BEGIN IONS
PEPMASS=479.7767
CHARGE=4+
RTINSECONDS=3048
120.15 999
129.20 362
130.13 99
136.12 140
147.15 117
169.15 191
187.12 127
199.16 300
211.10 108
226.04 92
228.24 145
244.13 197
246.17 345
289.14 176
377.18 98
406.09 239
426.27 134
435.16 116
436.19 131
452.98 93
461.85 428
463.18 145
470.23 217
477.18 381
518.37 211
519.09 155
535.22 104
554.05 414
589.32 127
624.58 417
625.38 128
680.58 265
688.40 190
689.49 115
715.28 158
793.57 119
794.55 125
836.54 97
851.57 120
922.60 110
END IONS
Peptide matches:
1. IINEPTAAALAYGLDKKK | very high
Modified residues: none
Cleavages seen: 8 of 17
From protein: Chaperone protein DnaK (dnaK, A9W6R7)
Organism: Methylorubrum extorquens
Ion assignments: 129.20 [y_1-H2O]; 136.12 [imm Y]; 147.15 [y_1]; 199.16 [a_2]; 426.27 [y_7²⁺]; 461.85 [y_8²⁺]; 470.23 [b_4]; 518.37 [y_4 or y_9²⁺]; 554.05 [y_10²⁺]; 589.32 [y_11²⁺]; 624.58 [y_12²⁺]; 688.40 [y_6]; 836.54 [y_16-H2O²⁺]; 851.57 [y_7]; 922.60 [y_8]

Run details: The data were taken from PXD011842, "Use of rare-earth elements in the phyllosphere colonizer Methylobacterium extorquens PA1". Species sampled: Methylorubrum extorquens PA1. Recorded for this sample: strain: PA1; material: bacterial cells. The protease used was trypsin. MS instrument: Orbitrap Fusion | fragmentation: HCD. Expect fragment mass errors of up to 0.5 m/z.